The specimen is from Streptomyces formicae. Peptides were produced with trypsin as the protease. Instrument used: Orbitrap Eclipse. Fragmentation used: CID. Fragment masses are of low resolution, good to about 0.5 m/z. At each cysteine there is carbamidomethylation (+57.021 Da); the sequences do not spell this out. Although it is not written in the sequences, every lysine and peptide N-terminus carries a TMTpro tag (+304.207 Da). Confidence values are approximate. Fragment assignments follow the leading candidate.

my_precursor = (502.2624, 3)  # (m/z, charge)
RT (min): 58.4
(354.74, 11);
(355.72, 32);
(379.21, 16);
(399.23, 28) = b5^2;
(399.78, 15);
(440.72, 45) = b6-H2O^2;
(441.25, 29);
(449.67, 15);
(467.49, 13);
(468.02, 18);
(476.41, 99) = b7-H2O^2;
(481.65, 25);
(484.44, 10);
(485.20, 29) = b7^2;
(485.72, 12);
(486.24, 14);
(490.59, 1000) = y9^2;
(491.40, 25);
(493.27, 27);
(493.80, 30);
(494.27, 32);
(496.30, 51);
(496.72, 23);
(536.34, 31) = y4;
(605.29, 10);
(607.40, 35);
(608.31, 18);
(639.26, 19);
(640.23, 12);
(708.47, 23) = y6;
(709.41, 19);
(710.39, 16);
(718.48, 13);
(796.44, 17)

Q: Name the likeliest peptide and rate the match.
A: YGNASTADFVR 0.99

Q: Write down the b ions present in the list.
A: b5 and b7.